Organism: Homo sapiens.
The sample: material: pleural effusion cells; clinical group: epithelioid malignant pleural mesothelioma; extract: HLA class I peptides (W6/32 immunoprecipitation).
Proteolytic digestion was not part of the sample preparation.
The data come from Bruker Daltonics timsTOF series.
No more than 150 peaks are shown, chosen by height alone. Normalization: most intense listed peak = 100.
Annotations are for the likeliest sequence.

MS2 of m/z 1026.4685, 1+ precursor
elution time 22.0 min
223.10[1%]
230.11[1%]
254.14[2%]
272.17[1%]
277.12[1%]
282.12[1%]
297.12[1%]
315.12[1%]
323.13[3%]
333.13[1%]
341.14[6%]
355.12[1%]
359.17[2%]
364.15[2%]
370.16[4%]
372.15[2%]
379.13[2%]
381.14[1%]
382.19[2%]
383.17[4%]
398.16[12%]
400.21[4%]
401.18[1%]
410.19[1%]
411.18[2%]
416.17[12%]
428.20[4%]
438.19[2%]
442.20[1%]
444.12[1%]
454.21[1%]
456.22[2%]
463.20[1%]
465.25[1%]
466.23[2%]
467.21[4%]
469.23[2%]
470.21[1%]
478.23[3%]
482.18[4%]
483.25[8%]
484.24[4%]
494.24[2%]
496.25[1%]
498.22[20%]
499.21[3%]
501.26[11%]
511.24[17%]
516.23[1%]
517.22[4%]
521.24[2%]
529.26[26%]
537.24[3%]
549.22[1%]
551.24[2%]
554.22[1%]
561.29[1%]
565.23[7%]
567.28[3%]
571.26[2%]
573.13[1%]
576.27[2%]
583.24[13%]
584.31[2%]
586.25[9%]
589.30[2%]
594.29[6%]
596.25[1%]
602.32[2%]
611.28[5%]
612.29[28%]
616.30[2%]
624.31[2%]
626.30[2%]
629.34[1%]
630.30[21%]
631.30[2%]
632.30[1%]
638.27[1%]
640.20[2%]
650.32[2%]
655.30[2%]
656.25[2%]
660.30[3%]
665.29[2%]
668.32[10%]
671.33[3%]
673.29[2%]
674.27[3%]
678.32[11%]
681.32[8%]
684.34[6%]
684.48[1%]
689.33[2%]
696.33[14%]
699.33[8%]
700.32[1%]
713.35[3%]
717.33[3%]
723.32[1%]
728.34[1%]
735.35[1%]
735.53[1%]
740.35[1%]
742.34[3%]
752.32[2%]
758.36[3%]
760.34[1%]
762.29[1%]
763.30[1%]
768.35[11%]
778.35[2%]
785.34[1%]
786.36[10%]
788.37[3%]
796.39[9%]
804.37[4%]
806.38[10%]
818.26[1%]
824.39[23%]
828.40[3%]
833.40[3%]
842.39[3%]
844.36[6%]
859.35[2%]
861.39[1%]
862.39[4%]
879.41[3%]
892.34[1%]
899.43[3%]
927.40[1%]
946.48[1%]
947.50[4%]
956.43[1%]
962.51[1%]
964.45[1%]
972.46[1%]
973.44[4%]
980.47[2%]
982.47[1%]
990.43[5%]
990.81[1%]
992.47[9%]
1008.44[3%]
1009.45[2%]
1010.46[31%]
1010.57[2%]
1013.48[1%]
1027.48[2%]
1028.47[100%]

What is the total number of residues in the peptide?
The peptide has 10 residues.

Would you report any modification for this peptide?
Modifications to report: none.

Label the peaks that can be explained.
[(223.10, "y2"), (498.22, "y5"), (611.28, "y6"), (668.32, "y7"), (796.39, "y8"), (416.17, "b4"), (529.26, "b5"), (630.30, "b6"), (717.33, "b7"), (804.37, "b8"), (861.39, "b9"), (650.32, "y7-H2O"), (778.35, "y8-H2O"), (879.41, "y9-H2O"), (511.24, "b5-H2O"), (612.29, "b6-H2O"), (699.33, "b7-H2O"), (700.32, "b7-NH3"), (786.36, "b8-H2O"), (844.36, "b9-NH3"), (501.26, "a5"), (833.40, "a9"), (1008.44, "parent-H2O"), (400.21, "internal TQGI"), (499.21, "y5 iso1"), (631.30, "b6 iso1"), (632.30, "b6 iso2"), (1009.45, "parent-H2O iso1")]

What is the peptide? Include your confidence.
- ETQGITSSGF [99%]